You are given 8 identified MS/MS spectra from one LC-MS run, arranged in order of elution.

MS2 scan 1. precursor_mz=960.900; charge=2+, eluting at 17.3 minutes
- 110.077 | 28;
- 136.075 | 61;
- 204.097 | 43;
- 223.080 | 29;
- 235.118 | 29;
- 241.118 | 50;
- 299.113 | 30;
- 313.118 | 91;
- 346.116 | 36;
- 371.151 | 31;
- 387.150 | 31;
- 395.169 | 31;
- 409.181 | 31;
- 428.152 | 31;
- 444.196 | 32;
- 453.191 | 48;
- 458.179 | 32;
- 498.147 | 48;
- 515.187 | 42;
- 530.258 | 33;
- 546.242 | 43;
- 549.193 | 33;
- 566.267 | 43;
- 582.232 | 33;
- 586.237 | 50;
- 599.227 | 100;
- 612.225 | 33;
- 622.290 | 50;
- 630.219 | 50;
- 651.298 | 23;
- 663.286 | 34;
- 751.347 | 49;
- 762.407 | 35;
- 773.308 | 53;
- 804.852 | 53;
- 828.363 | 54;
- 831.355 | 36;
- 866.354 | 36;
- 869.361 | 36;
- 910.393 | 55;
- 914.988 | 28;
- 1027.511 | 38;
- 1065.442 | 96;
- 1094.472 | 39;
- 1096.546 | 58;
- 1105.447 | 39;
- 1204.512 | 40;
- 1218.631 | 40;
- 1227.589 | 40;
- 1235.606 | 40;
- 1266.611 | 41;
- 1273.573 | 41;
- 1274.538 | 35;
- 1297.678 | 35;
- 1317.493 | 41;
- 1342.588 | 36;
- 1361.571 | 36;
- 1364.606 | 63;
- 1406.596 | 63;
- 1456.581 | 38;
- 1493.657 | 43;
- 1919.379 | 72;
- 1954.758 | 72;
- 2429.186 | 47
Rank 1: PSDSQDLGQHGLEEDFM(+15.99)
Estimated confidence: 0.99
Molecular formula: C79H117N21O33S; Residues the ladder does not order: P1-S4, L7-H10, G11-L12, F16-M17
Peak annotations: y2 = 313.118; b4 = 387.150; y3 = 428.152; b6-H2O = 612.225; b6 = 630.219; b15(2+) = 804.852; b16-H2O(2+) = 869.361; b9-H2O = 910.393; b10 = 1065.442; b11-NH3 = 1105.447; b12 = 1235.606; y11-H2O = 1273.573; y11-NH3 = 1274.538; y12-CH4SO = 1342.588; b13 = 1364.606; y12 = 1406.596; b14 = 1493.657

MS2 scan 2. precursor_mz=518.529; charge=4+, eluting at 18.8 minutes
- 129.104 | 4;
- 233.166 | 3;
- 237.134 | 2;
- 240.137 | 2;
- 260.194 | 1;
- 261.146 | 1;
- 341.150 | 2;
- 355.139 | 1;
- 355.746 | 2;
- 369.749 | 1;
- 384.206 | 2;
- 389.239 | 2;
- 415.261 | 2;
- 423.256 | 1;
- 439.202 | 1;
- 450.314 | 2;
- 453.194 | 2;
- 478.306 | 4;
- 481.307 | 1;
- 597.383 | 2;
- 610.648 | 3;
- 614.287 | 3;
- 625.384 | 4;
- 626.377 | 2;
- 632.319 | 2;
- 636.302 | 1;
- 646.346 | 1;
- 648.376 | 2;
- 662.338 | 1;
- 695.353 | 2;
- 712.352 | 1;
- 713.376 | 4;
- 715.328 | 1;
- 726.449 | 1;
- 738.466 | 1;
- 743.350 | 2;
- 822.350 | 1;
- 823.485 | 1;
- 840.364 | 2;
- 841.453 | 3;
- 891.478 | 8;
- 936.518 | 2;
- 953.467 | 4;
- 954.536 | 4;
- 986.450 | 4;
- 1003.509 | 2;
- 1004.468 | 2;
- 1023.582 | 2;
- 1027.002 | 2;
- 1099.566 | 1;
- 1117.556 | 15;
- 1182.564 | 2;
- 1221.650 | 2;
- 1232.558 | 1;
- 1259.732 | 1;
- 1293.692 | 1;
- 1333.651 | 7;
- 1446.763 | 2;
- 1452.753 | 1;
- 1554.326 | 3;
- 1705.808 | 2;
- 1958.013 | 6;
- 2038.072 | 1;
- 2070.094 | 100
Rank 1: LKVHFLTDPENEMKEKL
Estimated confidence: 0.99
Molecular formula: C93H151N23O28S; Residues the ladder does not order: V3-H4, P9-E10, N11-E12, M13-K14, K16-L17
Peak annotations: y2 = 260.194; internal-PEN = 341.150; b6(2+) = 369.749; internal-VHF = 384.206; y3 = 389.239; a4 = 450.314; b4 = 478.306; a5 = 597.383; y15(3+) = 610.648; b5 = 625.384; b5 13C = 626.377; y5 = 648.376; b12(2+) = 712.352; y12-NH3(2+) = 715.328; b6 = 738.466; y7 = 891.478; b8-H2O = 936.518; b8 = 954.536; y8-NH3 = 1003.509; y9-H2O = 1099.566; y9 = 1117.556; y10 = 1232.558; y11 = 1333.651; y12 = 1446.763; y16 = 1958.013

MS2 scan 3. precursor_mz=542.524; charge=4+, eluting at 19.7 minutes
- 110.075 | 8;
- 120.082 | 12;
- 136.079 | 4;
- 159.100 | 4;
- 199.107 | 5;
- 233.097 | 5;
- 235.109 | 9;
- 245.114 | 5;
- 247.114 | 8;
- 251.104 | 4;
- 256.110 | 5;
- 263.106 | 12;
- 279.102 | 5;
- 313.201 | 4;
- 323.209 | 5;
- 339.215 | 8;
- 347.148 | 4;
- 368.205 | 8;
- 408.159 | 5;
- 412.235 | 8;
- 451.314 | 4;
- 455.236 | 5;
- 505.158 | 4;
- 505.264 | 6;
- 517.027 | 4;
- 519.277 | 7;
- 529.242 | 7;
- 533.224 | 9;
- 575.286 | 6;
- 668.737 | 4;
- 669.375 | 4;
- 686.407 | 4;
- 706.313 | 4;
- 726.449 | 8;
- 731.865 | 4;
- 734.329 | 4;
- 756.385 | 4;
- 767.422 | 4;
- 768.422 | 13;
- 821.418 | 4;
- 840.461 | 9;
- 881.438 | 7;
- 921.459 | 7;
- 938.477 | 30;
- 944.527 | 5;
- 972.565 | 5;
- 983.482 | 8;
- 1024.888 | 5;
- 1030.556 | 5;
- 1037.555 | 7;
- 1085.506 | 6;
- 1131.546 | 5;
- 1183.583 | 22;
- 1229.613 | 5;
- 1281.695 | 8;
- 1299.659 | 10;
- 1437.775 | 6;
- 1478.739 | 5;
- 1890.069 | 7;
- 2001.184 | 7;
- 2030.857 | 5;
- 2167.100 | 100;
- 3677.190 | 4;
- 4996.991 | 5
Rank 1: SPNRHLYDFVGNIRLDGHG
Estimated confidence: 0.99
Molecular formula: C95H143N31O28; Residues the ladder does not order: S1-R4, H5-L6, R14-G19
Peak annotations: imm(F) = 120.082; imm(Y) = 136.079; internal-PNR = 368.205; b4 = 455.236; b13(3+) = 505.264; y10(2+) = 519.277; internal-HLYD = 529.242; b5-NH3 = 575.286; y13(2+) = 731.865; y7 = 767.422; y8 = 881.438; y9-NH3 = 921.459; y9 = 938.477; b8 = 983.482; y10 = 1037.555; b10 = 1229.613; y12 = 1299.659; precursor = 2167.100

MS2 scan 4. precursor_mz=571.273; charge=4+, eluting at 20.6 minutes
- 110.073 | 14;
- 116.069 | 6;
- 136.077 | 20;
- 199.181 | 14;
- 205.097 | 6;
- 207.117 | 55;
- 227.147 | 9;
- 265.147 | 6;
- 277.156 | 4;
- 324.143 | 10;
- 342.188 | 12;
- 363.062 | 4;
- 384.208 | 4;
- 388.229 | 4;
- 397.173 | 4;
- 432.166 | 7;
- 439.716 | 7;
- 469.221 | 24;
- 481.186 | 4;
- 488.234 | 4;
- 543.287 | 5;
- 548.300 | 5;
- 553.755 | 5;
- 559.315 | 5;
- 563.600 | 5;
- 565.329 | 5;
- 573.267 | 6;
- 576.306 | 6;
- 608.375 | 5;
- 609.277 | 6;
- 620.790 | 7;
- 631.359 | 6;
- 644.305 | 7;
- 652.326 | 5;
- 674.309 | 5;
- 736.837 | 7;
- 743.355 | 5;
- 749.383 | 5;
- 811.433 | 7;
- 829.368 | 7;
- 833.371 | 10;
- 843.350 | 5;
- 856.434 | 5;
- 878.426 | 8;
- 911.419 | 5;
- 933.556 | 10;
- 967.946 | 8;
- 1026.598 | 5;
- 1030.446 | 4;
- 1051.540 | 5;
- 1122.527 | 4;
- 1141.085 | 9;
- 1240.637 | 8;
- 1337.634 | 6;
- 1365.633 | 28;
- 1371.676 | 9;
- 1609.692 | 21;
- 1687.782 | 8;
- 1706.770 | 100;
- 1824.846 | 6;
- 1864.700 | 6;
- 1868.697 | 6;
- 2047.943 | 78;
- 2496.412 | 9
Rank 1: AYLIDPHTQREEPFNEHW
Estimated confidence: 0.90
Molecular formula: C104H144N28O31; Residues the ladder does not order: A1-Y2, T8-E12, P13-H17
Peak annotations: imm(H) = 110.073; imm(Y) = 136.077; y1 = 205.097; a2 = 207.117; internal-YL = 277.156; y2-H2O = 324.143; b5 = 576.306; y11(2+) = 736.837; y6 = 829.368; y14(2+) = 911.419; y15(2+) = 967.946; y12 = 1609.692; y13 = 1706.770; y16 = 2047.943

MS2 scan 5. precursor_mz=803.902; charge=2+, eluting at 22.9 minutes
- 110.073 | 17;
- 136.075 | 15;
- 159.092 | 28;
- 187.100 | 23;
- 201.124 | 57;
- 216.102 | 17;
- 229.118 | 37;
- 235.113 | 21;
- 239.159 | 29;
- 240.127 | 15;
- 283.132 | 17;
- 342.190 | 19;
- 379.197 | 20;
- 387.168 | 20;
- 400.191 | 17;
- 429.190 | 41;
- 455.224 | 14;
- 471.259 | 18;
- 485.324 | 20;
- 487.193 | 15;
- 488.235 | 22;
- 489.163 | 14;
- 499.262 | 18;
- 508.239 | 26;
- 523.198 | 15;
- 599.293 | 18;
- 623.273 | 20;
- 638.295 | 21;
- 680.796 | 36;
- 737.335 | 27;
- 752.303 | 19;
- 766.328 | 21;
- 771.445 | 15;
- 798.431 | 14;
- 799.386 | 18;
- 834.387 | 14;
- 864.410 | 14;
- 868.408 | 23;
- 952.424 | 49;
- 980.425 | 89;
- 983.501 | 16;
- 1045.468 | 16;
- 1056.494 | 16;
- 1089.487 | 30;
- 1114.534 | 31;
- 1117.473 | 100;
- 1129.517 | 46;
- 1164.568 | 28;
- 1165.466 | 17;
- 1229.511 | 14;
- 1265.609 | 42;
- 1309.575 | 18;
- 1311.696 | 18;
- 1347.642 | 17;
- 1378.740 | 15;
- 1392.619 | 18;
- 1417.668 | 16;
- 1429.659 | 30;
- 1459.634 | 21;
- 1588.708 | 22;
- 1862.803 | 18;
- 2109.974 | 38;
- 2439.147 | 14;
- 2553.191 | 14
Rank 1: DIYKTHLENNRFG
Estimated confidence: 0.90
Molecular formula: C71H107N21O22; Residues the ladder does not order: D1-I2, Y3-N9, R11-G13
Peak annotations: imm(H) = 110.073; imm(Y) = 136.075; a2 = 201.124; b2 = 229.118; y3 = 379.197; y10-H2O(2+) = 599.293; b8-NH3 = 983.501; b9 = 1114.534; y11 = 1378.740

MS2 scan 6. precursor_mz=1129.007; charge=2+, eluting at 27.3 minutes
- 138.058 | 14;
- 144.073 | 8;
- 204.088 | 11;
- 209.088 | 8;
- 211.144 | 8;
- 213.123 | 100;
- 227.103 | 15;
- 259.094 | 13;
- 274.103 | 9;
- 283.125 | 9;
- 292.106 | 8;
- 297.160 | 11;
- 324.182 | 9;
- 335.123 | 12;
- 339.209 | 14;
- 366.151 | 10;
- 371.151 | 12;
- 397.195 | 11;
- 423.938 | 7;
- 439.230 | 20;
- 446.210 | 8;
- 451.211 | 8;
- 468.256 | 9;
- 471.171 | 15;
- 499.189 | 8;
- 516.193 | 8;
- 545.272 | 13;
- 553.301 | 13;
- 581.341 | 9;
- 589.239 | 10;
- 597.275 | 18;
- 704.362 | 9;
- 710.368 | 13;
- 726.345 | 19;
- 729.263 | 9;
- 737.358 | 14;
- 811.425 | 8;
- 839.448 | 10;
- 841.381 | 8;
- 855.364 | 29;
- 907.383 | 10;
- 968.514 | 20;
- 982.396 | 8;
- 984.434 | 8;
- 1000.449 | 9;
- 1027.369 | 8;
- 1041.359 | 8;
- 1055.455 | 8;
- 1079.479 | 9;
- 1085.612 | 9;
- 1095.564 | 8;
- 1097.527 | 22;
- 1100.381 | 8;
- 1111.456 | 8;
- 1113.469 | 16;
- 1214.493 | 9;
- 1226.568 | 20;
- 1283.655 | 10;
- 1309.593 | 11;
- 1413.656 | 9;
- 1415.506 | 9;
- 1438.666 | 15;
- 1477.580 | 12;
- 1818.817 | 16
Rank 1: IPIQEEEEEETETNFPEPP
Estimated confidence: 0.90
Molecular formula: C98H145N21O40; Residues the ladder does not order: I1-P2, I3-E5, T11-F15, P16-E17
Peak annotations: b2 = 211.144; y2 = 213.123; internal-PIQ = 339.209; y4 = 439.230; internal-PIQE = 468.256; b5 = 581.341; b6 = 710.368; internal-PIQEEE = 726.345; a7 = 811.425; b7 = 839.448; b9-H2O = 1079.479; b9 = 1097.527; b10 = 1226.568; b11-H2O = 1309.593; b12-H2O = 1438.666; b15 = 1818.817

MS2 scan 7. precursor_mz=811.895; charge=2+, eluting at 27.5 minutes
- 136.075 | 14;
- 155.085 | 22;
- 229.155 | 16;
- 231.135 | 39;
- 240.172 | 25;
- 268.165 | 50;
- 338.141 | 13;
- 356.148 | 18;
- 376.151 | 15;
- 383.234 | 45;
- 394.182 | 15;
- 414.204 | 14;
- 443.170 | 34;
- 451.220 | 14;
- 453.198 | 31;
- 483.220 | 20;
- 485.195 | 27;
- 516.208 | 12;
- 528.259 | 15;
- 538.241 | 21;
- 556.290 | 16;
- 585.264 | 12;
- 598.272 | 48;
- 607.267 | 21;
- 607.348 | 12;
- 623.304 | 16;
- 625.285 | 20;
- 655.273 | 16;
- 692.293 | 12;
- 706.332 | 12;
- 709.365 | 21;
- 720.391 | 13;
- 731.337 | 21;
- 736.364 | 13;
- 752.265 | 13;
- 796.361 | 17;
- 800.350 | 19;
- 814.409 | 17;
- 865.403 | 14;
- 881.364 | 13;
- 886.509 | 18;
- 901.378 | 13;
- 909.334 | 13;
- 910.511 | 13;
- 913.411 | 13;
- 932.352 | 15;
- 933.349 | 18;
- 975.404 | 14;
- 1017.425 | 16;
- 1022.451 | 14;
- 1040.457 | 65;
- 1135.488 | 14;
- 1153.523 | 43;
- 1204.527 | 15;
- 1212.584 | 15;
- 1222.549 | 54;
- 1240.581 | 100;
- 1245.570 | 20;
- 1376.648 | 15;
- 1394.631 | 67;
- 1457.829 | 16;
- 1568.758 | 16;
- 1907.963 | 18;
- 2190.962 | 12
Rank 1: LPEEEPETDLSPGLP
Estimated confidence: 0.90
Molecular formula: C71H111N15O28; Residues the ladder does not order: L1-E5, P6-D9, P12-G13, L14-P15
Peak annotations: y2 = 229.155; y3-H2O = 268.165; internal-PEE-H2O = 338.141; internal-PEE = 356.148; y4 = 383.234; b4-H2O = 451.220; internal-PEEE = 485.195; b5 = 598.272; b9-H2O = 1022.451; b9 = 1040.457; b10 = 1153.523; b11-H2O = 1222.549; b11 = 1240.581; b13-H2O = 1376.648; b13 = 1394.631

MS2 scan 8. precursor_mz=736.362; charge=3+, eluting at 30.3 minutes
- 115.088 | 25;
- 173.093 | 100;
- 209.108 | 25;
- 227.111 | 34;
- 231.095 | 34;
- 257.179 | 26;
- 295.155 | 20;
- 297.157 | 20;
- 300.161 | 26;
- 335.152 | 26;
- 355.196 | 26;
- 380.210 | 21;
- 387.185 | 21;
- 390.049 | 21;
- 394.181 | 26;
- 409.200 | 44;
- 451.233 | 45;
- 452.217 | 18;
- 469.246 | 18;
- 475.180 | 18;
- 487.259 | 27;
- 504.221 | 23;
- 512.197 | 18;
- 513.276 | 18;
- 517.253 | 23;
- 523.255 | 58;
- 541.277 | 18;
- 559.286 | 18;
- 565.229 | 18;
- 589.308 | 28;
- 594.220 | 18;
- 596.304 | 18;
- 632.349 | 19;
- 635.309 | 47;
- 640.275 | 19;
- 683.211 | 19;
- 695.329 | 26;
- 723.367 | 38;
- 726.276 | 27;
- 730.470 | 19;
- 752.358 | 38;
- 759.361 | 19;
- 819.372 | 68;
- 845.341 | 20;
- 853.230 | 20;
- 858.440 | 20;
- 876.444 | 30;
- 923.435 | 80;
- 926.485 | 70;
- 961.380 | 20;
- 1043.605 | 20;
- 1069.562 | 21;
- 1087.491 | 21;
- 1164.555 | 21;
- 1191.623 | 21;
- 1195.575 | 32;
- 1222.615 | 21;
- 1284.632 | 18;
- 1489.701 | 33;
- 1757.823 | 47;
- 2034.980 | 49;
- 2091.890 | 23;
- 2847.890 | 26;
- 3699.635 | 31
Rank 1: (-17.03)-QPLSPEKYVTSAPMPEPQAPG
Estimated confidence: 0.90
Molecular formula: C99H151N23O32S; Residues the ladder does not order: Q1-S4, P5-E6, K7-Y8, T10-A12, P13-M14, P15-E16, P17-A19, P20-G21
Peak annotations: y2 = 173.093; internal-PQA = 297.157; internal-PEK = 355.196; b4 = 409.200; y5-NH3 = 452.217; y5 = 469.246; b9(2+) = 513.276; internal-PEPQA = 523.255; b6 = 635.309; y7 = 695.329; y9 = 923.435; b8 = 926.485; y12-H2O = 1164.555; b11-H2O = 1195.575; b12 = 1284.632; b19 = 2034.980

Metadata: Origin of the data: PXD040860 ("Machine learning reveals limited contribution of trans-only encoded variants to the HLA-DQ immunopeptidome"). The sample derives from Homo sapiens. Recorded for this sample: run type: fraction series; strain: IHW09093; material: HLA-homozygous B lymphoblastoid cells; medium: RPMI with 15% fetal bovine serum and sodium pyruvate; extract: HLA-DQ-bound peptides (SPVL3 antibody affinity eluate); fraction: RP-HPLC fraction 22. The peptides under study were measured in the absence of a protease digestion step. Instrument | TripleTOF 5600.